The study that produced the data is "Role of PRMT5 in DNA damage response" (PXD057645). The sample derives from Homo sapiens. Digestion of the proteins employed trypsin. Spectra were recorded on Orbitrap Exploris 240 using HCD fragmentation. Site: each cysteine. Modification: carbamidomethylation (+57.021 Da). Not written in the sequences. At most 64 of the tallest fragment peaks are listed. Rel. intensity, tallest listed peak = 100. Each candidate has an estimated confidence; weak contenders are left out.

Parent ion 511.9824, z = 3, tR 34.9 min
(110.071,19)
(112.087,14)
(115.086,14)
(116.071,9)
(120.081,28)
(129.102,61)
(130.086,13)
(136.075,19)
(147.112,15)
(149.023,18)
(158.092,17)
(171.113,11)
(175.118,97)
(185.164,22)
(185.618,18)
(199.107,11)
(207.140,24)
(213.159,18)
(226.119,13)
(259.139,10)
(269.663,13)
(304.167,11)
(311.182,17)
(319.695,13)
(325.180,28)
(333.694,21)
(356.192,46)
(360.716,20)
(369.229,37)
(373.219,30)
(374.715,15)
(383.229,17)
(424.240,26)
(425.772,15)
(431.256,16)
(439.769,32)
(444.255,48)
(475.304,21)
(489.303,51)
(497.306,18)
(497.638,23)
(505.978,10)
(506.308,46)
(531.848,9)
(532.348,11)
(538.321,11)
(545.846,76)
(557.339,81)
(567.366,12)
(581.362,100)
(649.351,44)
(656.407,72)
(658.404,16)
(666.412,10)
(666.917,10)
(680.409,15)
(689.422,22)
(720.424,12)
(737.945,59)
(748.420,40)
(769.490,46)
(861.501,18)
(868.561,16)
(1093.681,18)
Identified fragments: 175.118 [y_1 +R] | 373.219 [y_3 +PT] | 444.255 [y_4 +A] | 557.339 [y_5 +L] | 656.407 [y_6 +V] | 769.490 [y_7 +L] | 868.561 [y_8 +V] | 1093.681 [y_10 +PQ] | 689.422 [y_13(2+) +GRA] | 185.618 [b_3(2+) +RGR] | 538.321 [b_5 +AP] | 269.663 [b_5(2+)] | 333.694 [b_6(2+) +Q] | 383.229 [b_7(2+) +V] | 439.769 [b_8(2+) +L] | 489.303 [b_9(2+) +V] | 545.846 [b_10(2+) +L] | 581.362 [b_11(2+) +A] | 680.409 [b_13(2+) +PT] | 158.092 [y_1-17] | 259.139 [y_2-17] | 356.192 [y_3-17] | 424.240 [b_4-17] | 649.351 [b_6-17] | 325.180 [b_6-17(2+)] | 748.420 [b_7-17] | 374.715 [b_7-17(2+)] | 861.501 [b_8-17] | 431.256 [b_8-17(2+)] | 505.978 [parent-18(3+)] | 506.308 [parent-17(3+)] | 171.113 [PT-28 internal] | 185.164 [VL-28 internal] | 199.107 [PT internal] | 213.159 [VL internal] | 226.119 [PQ internal] | 112.087 [imm. R-17]
ID: RGRAPQVLVLAPTR (confident)
Modified residues: none | Monoisotopic mass: 1532.9263 Da | Matched intensity: 69% | Bond coverage: 11 of 13 | Protein match: Nucleolar RNA helicase 2 (DDX21, Q9NR30) | Organism: Homo sapiens